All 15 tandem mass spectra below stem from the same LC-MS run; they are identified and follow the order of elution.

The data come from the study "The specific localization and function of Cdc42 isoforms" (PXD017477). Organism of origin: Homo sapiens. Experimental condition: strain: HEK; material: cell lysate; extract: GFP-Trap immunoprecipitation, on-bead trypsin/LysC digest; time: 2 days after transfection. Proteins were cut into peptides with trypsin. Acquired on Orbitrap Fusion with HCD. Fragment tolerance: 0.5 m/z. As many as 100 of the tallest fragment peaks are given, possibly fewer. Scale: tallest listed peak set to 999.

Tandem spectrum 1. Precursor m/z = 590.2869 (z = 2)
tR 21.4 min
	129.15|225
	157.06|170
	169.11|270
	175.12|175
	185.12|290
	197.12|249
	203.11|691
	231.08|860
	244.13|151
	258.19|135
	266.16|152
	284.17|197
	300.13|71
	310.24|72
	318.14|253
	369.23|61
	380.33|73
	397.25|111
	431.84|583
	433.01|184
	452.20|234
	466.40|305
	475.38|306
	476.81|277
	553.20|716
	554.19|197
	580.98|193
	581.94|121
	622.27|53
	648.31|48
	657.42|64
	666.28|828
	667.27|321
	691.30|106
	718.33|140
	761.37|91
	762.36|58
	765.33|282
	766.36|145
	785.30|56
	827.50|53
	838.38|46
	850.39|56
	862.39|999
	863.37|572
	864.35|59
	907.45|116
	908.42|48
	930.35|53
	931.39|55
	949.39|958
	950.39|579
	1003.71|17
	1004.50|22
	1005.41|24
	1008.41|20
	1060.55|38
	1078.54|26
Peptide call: TESPVLTSSCR [0.90]
Fragment matches:
862.39: y8
949.39: y9
231.08: b2
666.28: y6
553.20: y5
203.11: a2
431.84: y8^2
950.39: y9 isotope
863.37: y8 isotope
667.27: y6 isotope
475.38: y9^2
466.40: y9-H2O^2
765.33: y7
318.14: b3
452.20: y4
554.19: y5 isotope
175.12: y1
157.06: y1-H2O
766.36: y7 isotope
397.25: b4-H2O
300.13: b3-H2O
931.39: y9-H2O
648.31: y6-H2O
1060.55: y10-H2O
1078.54: y10
1005.41: b10

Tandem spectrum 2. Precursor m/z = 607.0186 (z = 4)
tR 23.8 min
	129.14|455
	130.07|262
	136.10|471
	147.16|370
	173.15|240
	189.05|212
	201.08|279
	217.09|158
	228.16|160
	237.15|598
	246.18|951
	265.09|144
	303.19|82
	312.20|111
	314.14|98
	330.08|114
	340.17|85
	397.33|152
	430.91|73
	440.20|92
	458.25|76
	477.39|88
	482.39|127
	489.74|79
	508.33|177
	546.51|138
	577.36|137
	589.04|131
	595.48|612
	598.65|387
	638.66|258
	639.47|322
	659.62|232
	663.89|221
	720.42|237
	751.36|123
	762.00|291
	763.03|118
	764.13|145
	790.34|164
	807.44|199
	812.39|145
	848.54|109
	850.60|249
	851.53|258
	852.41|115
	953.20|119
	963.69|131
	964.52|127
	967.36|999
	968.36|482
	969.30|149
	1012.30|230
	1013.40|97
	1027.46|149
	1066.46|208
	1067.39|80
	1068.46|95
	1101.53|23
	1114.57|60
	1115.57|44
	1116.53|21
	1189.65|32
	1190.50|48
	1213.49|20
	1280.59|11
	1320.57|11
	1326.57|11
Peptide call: TYSECEDGTYSPEISWHHRK [0.90]
Fragment matches:
595.48: y9^2
237.15: a2
136.10: imm. Y
129.14: y1-H2O
147.16: y1
762.00: y12-H2O^2
638.66: y10^2
850.60: y6
720.42: y11^2
265.09: b2
577.36: y4
963.69: y7
482.39: y7^2
440.20: y3
303.19: y2
1189.65: y9

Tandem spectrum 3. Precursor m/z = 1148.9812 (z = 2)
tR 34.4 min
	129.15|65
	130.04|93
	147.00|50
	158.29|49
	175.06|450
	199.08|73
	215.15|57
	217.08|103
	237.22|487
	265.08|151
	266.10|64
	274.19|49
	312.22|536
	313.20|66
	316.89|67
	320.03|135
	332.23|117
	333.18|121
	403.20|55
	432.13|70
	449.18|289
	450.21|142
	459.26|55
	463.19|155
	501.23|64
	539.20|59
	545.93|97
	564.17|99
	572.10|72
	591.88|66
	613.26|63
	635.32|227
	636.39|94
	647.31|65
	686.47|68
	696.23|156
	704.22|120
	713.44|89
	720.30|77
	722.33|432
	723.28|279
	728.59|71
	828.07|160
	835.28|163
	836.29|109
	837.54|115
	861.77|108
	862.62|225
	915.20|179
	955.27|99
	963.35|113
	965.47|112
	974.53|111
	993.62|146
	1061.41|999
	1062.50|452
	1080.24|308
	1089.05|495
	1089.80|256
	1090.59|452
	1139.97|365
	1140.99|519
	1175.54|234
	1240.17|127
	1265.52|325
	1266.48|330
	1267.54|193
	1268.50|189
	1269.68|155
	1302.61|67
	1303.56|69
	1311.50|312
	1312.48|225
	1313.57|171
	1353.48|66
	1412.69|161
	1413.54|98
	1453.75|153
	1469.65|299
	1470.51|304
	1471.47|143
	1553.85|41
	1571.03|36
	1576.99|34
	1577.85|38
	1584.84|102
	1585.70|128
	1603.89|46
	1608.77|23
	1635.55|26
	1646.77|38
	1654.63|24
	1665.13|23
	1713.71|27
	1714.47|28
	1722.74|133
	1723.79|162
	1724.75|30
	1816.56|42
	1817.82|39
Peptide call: TYSECEDGTYSPEISWHHR [0.90]
Fragment matches:
1061.41: y8
312.22: y2
237.22: a2
1062.50: y8 isotope
175.06: y1
722.33: y5
1139.97: p-H2O^2
1311.50: y10
1470.51: y12 isotope
1469.65: y12
449.18: y3
635.32: y4
1312.48: y10 isotope
835.28: y6
1412.69: y11
463.19: b4-H2O
265.08: b2
704.22: y5-H2O
836.29: y6 isotope
1584.84: y13
1413.54: y11 isotope
636.39: y4 isotope
432.13: y3-NH3
647.31: y10-H2O^2
1713.71: y14

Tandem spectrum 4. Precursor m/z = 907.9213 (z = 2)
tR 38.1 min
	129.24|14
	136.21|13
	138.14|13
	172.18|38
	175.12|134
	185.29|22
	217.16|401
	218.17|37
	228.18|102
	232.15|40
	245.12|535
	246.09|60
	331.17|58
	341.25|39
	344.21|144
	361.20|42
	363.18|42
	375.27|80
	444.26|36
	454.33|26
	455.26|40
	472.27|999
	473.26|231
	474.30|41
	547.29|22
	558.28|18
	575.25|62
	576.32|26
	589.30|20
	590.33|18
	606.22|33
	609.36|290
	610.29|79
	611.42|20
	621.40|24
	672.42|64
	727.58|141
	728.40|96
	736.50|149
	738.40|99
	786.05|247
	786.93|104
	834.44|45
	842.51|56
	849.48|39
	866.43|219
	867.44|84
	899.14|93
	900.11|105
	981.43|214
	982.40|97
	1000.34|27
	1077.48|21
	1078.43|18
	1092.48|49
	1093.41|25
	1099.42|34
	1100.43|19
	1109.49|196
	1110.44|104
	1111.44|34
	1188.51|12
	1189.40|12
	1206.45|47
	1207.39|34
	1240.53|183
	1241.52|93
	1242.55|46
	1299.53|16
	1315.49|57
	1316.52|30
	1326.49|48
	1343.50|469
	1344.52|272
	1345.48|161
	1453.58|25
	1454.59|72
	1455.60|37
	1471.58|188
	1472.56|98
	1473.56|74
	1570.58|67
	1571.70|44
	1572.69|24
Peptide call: MLVQCMQDQEHPSIR [0.90]
Fragment matches:
472.27: y4 or b4
245.12: b2
1343.50: y11 or b11
217.16: a2
609.36: y5
786.05: y13^2
866.43: y7
981.43: y8
1109.49: y9
1471.58: y12
1240.53: y10
736.50: y12^2
344.21: b3
175.12: y1
1110.44: y9 isotope
738.40: y6
1472.56: y12 isotope
982.40: y8 isotope
899.14: p-H2O^2
1241.52: y10 isotope
867.44: y7 isotope
375.27: y3
610.29: y5 isotope
1454.59: y12-NH3
1570.58: y13
575.25: b5
1315.49: a11
842.51: y14^2
1092.48: y9-NH3
1206.45: b10
834.44: b7
1571.70: y13 isotope
849.48: y7-NH3
1455.60: y12-NH3 isotope
444.26: a4
1207.39: b10 isotope
576.32: b5 isotope
1093.41: y9-NH3 isotope
1453.58: y12-H2O
547.29: a5
1077.48: b9
558.28: b5-NH3
1078.43: b9 isotope
1188.51: b10-H2O

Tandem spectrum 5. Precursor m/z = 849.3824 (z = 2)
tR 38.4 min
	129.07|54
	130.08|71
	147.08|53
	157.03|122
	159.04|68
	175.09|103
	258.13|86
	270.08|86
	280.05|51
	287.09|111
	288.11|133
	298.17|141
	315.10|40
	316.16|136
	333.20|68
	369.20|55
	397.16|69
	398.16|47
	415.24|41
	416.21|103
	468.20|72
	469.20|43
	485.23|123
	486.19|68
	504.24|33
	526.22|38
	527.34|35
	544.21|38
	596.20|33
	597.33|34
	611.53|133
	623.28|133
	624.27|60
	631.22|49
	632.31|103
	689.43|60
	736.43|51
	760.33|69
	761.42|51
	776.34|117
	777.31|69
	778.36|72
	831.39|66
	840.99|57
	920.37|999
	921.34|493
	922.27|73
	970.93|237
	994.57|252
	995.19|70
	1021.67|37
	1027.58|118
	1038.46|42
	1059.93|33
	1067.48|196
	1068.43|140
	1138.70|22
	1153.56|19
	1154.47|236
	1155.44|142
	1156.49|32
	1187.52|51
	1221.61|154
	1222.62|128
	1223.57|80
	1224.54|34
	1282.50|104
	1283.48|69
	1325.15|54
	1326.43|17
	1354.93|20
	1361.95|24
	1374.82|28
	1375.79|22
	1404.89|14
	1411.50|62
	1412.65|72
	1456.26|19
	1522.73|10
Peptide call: TGQEQSFPSLGSCNSR [0.90]
Fragment matches:
920.37: y9
921.34: y9 isotope
1154.47: y11
1067.48: y10
1155.44: y11 isotope
1068.43: y10 isotope
623.28: y6
157.03: y1-H2O
287.09: b3
1282.50: y12
175.09: y1
416.21: b4
270.08: b3-NH3
778.36: b7
760.33: b7-H2O
1283.48: y12 isotope
159.04: b2
1411.50: y13
624.27: y6 isotope
736.43: y7
631.22: b6
544.21: b5
526.22: b5-H2O

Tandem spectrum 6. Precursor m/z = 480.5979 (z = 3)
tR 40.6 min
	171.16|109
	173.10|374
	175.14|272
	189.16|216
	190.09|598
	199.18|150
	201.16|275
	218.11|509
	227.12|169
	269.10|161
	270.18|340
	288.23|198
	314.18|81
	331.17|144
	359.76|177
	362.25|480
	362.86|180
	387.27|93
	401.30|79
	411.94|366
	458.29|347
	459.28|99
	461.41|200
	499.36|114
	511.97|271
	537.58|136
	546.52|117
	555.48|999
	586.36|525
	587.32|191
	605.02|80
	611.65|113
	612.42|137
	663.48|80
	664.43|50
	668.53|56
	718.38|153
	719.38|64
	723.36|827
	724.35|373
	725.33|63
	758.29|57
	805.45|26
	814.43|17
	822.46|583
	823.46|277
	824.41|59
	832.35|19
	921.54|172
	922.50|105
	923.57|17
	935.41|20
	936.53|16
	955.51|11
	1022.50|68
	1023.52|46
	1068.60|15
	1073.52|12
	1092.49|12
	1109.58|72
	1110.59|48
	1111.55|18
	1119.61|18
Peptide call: NCISTVVHQGLIR [0.90]
Fragment matches:
555.48: y10^2
723.36: y6
190.09: a2
822.46: y7
586.36: y5
218.11: b2
362.25: y6^2
724.35: y6 isotope
411.94: y7^2
458.29: y4
270.18: y2-H2O
823.46: y7 isotope
175.14: y1
511.97: y9^2
461.41: y8^2
288.23: y2
587.32: y5 isotope
921.54: y8
331.17: b3
546.52: y10-H2O^2
922.50: y8 isotope
459.28: y4 isotope
314.18: b3-NH3
663.48: y12^2
401.30: y3
1109.58: y10
1110.59: y10 isotope
805.45: y7-NH3

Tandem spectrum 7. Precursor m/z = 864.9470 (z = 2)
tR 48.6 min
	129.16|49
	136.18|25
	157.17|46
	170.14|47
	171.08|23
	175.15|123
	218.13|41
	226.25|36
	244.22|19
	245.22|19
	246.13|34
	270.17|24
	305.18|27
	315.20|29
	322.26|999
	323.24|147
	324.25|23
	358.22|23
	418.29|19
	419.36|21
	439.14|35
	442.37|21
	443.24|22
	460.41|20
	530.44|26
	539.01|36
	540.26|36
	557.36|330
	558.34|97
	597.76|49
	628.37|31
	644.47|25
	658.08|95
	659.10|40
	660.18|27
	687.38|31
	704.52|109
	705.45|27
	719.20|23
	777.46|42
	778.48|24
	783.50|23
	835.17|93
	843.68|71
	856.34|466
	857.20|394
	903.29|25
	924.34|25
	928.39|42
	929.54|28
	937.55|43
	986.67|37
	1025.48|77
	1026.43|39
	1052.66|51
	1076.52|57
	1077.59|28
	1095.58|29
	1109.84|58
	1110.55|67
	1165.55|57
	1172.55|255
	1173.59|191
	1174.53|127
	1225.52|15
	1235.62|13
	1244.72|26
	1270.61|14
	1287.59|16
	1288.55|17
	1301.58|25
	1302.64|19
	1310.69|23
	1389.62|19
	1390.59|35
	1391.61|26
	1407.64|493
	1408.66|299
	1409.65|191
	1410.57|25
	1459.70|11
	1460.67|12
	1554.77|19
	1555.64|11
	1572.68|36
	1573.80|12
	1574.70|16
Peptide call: RLTADMISHPLGDFR [0.99]
Fragment matches:
322.26: y2
1407.64: b13
856.34: p-H2O^2
557.36: b5
1408.66: b13 isotope
1172.55: y10
1173.59: y10 isotope
175.15: y1
704.52: y6
558.34: b5 isotope
1025.48: b9
129.16: a1
157.17: y1-H2O
928.39: y8
1026.43: b9 isotope
540.26: b5-NH3
1572.68: y14
1390.59: b13-NH3
687.38: y6-NH3
929.54: y8 isotope
305.18: y2-NH3
705.45: y6 isotope
1391.61: b13-NH3 isotope
644.47: y11^2
270.17: b2
783.50: b7-H2O
419.36: y3-H2O
442.37: b4
1235.62: b11
1573.80: y14 isotope

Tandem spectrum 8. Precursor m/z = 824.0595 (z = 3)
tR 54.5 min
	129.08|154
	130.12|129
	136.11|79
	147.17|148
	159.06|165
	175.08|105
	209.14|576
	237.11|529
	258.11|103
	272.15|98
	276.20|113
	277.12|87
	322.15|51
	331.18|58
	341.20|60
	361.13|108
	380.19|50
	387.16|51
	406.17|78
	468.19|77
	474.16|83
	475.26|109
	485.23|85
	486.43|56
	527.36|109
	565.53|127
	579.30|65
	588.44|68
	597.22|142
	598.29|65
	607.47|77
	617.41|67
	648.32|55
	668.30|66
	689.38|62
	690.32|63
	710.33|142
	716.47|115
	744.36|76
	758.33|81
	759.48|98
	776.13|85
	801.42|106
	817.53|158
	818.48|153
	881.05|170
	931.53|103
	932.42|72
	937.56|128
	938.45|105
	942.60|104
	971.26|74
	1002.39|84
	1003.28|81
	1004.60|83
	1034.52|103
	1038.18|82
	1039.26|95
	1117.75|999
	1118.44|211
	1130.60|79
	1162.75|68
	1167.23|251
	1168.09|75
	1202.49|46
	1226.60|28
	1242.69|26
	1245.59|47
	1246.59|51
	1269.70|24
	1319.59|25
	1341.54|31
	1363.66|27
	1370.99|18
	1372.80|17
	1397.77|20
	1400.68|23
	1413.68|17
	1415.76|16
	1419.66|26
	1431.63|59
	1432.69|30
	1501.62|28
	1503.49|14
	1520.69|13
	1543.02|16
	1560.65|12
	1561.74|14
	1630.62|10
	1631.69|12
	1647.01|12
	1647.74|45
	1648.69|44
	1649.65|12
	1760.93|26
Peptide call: HVCQEIISEWDEQERIAQEK [0.90]
Fragment matches:
1117.75: y18^2
209.14: a2
237.11: b2
1167.23: y19^2
881.05: y14^2
159.06: imm. W
129.08: y1-H2O
147.17: y1
597.22: b5
710.33: b6
937.56: y15^2
716.47: y11^2
276.20: y2
475.26: y4
258.11: y2-H2O
1002.39: y16^2
1130.60: y9
468.19: b4
744.36: y6
588.44: y5
1162.75: b19^2
598.29: b5 isotope
579.30: b5-H2O
1431.63: y11
322.15: b3-H2O
387.16: y3-NH3
1245.59: y10
1647.74: y13
1648.69: y13 isotope
1432.69: y11 isotope
1760.93: y14
1561.74: y12 isotope
1560.65: y12

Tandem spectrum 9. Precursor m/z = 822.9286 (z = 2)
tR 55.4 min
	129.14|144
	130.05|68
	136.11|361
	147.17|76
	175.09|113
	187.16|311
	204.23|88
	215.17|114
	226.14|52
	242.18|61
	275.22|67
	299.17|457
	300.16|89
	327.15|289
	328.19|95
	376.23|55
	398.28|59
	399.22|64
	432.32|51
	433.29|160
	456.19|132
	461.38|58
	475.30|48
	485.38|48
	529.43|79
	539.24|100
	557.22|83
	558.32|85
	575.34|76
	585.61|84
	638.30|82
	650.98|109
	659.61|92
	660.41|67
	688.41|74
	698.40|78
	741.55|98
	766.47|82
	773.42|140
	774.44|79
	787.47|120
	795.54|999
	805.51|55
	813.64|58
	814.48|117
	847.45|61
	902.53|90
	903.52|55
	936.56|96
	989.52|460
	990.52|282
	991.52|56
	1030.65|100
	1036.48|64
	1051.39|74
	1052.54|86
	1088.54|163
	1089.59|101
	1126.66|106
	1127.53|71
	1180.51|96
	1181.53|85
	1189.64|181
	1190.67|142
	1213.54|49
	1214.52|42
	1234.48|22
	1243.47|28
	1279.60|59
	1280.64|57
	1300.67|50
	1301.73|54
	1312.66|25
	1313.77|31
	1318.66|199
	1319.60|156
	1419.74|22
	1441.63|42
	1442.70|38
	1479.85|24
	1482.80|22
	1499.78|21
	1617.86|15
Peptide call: YYETVSDVLNSVKK [0.99]
Fragment matches:
989.52: y9
299.17: a2
327.15: b2
990.52: y9 isotope
1318.66: y12
1189.64: y11
1088.54: y10
1319.60: y12 isotope
129.14: y1-H2O
1190.67: y11 isotope
456.19: b3
787.47: y7
650.98: y12-H2O^2
1089.59: y10 isotope
539.24: b4-H2O
741.55: y13^2
902.53: y8
1052.54: b9-H2O
558.32: y5-NH3
557.22: b4
638.30: b5-H2O
147.17: y1
575.34: y5
688.41: y6
275.22: y2
461.38: y4
903.52: y8 isotope
1301.73: y12-NH3
1300.67: y12-H2O
1243.47: a11

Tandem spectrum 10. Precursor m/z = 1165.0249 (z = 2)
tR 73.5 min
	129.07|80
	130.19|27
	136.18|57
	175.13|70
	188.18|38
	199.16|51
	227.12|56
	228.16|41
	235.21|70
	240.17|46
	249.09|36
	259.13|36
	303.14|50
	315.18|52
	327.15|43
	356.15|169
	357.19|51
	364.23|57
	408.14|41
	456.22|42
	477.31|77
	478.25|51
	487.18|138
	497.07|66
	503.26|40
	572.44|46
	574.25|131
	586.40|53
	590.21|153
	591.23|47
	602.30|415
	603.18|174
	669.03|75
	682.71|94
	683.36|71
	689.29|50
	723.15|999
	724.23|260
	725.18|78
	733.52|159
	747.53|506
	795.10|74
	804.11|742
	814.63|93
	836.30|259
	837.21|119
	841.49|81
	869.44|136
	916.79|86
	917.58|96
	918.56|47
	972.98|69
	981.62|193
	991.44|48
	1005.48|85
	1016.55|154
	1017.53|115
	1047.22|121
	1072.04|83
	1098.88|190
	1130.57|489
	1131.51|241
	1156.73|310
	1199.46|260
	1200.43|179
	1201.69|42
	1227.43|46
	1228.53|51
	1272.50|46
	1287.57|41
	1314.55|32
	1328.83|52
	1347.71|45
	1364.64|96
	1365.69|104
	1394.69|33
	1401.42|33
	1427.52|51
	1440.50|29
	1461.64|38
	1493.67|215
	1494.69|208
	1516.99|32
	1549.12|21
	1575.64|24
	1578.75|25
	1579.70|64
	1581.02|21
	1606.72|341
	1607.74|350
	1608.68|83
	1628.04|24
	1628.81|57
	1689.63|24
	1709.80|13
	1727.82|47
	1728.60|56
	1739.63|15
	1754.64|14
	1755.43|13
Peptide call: RQMSVPGIFNPHEIPEEMCD [0.90]
Fragment matches:
723.15: y6
804.11: b14^2
747.53: b13^2
1130.57: b10
602.30: b5
1607.74: b14 isotope
1606.72: b14
1199.46: y10
724.23: y6 isotope
836.30: y7
1131.51: b10 isotope
1493.67: b13
1494.69: b13 isotope
981.62: b17^2
1200.43: y10 isotope
603.18: b5 isotope
1016.55: b9
869.44: b8
574.25: a5
1047.22: b18^2
837.21: y7 isotope
1017.53: b9 isotope
1364.64: b12
841.49: a8
129.07: a1
497.07: y4
1727.82: y15
1347.71: b12-NH3
503.26: b4
1709.80: y15-H2O

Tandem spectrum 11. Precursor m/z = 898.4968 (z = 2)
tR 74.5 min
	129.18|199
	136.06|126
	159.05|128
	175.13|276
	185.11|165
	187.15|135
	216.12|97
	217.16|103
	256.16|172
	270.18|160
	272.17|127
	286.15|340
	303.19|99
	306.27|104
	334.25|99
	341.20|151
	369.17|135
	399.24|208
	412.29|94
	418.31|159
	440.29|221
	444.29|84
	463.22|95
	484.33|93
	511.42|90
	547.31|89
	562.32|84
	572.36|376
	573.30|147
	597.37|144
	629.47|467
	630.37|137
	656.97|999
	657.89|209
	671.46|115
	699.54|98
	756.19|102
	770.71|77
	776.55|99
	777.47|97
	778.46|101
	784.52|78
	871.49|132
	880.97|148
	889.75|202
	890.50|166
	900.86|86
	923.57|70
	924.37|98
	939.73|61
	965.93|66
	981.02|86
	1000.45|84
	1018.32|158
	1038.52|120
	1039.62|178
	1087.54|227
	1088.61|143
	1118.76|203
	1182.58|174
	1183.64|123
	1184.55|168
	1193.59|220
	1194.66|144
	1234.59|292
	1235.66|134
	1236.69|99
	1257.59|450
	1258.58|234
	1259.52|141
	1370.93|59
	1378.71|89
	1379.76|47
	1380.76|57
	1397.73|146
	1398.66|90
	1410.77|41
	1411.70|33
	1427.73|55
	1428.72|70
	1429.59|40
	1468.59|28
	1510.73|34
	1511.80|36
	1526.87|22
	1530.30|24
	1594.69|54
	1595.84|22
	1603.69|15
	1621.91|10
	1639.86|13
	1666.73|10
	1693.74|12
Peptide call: ALALDLGSPAALREWGR [0.99]
Fragment matches:
656.97: y12^2
175.13: y1
889.75: p-H2O^2
1182.58: y11-NH3
256.16: b3
185.11: b2
418.31: y3
341.20: a4
597.37: b6
369.17: b4
159.05: imm. W
1183.64: y11-NH3 isotope
1038.52: y9-NH3
484.33: b5
1378.71: b14
547.31: y4
1427.73: y13
1594.69: y15-NH3
1379.76: b14 isotope
1410.77: y13-NH3
1411.70: y13-NH3 isotope
1595.84: y15-NH3 isotope
1621.91: b16

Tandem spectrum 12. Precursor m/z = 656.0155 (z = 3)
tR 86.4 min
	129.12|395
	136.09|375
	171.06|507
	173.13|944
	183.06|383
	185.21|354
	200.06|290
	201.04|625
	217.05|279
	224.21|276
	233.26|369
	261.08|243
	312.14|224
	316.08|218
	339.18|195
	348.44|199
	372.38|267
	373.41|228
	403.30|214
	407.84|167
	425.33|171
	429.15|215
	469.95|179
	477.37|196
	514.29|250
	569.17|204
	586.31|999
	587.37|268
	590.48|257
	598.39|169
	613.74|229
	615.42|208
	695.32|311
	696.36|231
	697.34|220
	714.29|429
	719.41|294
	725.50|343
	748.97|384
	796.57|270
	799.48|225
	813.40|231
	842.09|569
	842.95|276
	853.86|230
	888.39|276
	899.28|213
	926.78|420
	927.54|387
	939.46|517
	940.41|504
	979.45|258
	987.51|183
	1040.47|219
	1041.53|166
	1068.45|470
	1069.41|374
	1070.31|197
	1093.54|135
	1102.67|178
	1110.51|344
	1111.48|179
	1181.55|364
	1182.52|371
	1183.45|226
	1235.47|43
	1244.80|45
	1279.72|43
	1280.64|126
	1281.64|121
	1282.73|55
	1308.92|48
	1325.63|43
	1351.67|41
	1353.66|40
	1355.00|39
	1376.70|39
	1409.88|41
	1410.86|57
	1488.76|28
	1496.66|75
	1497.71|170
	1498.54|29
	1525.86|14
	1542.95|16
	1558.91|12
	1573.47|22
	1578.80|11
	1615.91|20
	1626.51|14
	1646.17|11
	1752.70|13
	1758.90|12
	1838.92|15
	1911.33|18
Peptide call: IGLSVSEVIEGYEIACRK [0.90]
Fragment matches:
842.09: y15^2
939.46: y8
171.06: b2
1068.45: y9
926.78: y17^2
129.12: y1-H2O
748.97: y13^2
136.09: imm. Y
1069.41: y9 isotope
1181.55: y10
719.41: y6
514.29: b10^2
615.42: b12-H2O^2
477.37: y4
1280.64: y11
1281.64: y11 isotope
1496.66: y13
1376.70: b13

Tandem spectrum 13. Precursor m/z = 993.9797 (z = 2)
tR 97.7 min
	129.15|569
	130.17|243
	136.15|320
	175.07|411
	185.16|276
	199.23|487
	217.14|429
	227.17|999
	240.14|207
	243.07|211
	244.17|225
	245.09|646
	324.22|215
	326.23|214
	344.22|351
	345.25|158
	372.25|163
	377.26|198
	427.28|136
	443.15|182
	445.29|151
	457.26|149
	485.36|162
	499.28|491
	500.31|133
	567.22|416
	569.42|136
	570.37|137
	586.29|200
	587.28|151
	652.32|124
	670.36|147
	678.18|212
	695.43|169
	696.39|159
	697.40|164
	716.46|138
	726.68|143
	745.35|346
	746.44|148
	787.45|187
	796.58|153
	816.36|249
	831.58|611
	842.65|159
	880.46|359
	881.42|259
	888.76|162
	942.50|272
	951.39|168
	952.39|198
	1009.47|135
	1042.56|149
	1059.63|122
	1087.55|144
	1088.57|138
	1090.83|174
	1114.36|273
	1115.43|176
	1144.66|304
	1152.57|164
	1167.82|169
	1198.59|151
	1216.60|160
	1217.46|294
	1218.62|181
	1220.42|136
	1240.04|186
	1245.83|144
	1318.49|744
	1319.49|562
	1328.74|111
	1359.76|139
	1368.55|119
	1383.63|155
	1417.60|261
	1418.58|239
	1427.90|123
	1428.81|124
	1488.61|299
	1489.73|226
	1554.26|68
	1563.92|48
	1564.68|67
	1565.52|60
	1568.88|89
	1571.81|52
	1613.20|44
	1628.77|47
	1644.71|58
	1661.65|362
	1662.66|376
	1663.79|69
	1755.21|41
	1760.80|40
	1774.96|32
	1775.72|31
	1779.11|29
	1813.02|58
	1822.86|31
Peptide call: IIVPFVTCGDLSSYDSDR [0.90]
Fragment matches:
227.17: b2
1318.49: y12
831.58: y15^2
1319.49: y12 isotope
199.23: a2
175.07: y1
1662.66: y15 isotope
1661.65: y15
136.15: imm. Y
1217.46: y11
1114.36: y10
942.50: y8
1417.60: y13
1418.58: y13 isotope
326.23: b3
377.26: y3
1218.62: y11 isotope
1115.43: y10 isotope
570.37: b5
1564.68: y14
1565.52: y14 isotope
1644.71: y15-NH3
1760.80: y16

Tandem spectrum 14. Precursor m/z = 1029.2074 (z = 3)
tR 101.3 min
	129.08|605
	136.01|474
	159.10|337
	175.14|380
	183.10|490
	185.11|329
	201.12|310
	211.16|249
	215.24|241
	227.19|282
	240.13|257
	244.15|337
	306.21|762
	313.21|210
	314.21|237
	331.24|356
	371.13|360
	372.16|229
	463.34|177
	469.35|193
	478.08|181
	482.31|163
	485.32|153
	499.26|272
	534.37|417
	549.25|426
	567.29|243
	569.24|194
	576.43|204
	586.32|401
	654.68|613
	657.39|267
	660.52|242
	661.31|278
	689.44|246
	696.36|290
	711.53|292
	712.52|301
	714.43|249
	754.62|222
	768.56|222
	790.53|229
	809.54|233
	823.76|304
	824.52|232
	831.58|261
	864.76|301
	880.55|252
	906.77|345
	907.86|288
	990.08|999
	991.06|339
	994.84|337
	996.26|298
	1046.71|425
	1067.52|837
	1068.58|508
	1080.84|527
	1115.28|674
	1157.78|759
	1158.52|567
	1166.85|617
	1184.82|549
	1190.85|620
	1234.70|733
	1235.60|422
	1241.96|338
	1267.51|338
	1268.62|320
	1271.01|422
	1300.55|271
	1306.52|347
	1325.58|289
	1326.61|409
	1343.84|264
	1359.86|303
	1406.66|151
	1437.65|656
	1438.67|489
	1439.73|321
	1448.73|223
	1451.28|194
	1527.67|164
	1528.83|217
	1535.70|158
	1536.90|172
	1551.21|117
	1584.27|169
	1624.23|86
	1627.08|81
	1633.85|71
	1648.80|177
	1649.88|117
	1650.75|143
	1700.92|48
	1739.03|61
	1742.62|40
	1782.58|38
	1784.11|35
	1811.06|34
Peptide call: RPLDVDWTLATGPLLPSADPPCSLAPAPSK [0.90]
Fragment matches:
1067.52: y11
1437.65: y15
129.08: a1 or y1-H2O
1158.52: b22^2
1068.58: y11 isotope
1438.67: y15 isotope
534.37: y11^2
331.24: y3
159.10: imm. W
696.36: b6
1325.58: b12
499.26: y5
314.21: y3-NH3
768.56: b14^2
313.21: y3-H2O
1648.80: b15
1536.90: b14 isotope
482.31: b4
1535.70: b14
1649.88: b15 isotope

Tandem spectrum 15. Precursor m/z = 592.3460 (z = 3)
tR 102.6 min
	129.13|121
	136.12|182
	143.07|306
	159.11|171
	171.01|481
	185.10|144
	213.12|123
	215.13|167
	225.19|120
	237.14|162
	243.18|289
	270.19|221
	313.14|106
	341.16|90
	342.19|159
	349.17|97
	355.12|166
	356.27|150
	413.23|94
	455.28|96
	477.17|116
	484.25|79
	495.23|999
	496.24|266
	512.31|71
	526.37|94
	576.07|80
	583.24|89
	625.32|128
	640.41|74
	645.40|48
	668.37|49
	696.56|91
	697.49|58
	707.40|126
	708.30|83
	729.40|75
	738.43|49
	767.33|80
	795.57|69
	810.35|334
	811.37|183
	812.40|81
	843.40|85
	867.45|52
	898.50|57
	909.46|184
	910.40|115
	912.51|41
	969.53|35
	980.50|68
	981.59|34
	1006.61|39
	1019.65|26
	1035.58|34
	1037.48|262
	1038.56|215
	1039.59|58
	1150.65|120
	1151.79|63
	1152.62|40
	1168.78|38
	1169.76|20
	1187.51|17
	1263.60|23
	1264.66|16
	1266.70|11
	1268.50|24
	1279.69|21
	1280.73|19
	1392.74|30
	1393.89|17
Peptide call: VAVLEILGAVCLVPGGHK [0.90]
Fragment matches:
495.23: y5
171.01: b2
810.35: y8
143.07: a2
496.24: y5 isotope
1037.48: y11
270.19: b3
1038.56: y11 isotope
909.46: y9
811.37: y8 isotope
625.32: b6
707.40: y7
129.13: y1-H2O
1150.65: y12
477.17: y5-H2O
910.40: y9 isotope
313.14: b6^2
455.28: y9^2
341.16: y3
576.07: y12^2
484.25: a5
512.31: b5
795.57: b8
980.50: y10
1151.79: y12 isotope
738.43: b7
981.59: y10 isotope
1392.74: y14
1263.60: y13
1280.73: b13
1393.89: y14 isotope
1264.66: y13 isotope